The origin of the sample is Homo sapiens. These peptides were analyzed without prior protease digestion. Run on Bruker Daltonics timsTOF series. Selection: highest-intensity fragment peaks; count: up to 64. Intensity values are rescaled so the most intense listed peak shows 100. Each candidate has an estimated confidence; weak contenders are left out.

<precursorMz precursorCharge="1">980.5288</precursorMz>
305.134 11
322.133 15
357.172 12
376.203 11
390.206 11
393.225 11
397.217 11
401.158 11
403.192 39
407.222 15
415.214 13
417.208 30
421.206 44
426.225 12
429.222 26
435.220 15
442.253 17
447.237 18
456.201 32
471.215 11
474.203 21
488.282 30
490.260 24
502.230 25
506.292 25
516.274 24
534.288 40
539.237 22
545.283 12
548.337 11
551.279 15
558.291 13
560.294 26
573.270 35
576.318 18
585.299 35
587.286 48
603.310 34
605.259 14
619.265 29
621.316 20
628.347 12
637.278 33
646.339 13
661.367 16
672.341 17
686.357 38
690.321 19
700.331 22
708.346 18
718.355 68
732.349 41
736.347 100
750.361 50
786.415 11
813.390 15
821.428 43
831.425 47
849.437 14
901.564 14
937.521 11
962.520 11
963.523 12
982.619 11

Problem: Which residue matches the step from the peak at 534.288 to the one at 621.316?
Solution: Measured gap 87.028 versus residue mass 87.032: a match to serine (S).

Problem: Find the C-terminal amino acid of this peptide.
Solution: L/I = leucine or isoleucine.

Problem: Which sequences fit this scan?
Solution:
1. VYGTLSDLL: high, 99%

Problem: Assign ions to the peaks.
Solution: 447.237 [y4] | 661.367 [y6] | 421.206 [b4] | 534.288 [b5] | 621.316 [b6] | 736.347 [b7] | 849.437 [b8] | 429.222 [y4-18] | 403.192 [b4-18] | 516.274 [b5-18] | 603.310 [b6-18] | 718.355 [b7-18] | 831.425 [b8-18] | 506.292 [a5] | 708.346 [a7] | 821.428 [a8] | 962.520 [prec-18] | 963.523 [prec-17] | 322.133 [YGT internal] | 435.220 [YGTL internal]

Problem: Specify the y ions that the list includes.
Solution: y4 and y6.

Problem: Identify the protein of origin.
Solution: BTB/POZ domain-containing protein KCTD9 (KCTD9, Q7L273), residues 20 to 28.

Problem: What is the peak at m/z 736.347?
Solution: The signal at m/z 736.347 is annotated b7: the first 7 residues (VYGTLSD), charge 1+.

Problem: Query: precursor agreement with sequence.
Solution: Theoretical m/z = 980.5299, thus error = -1.1 ppm.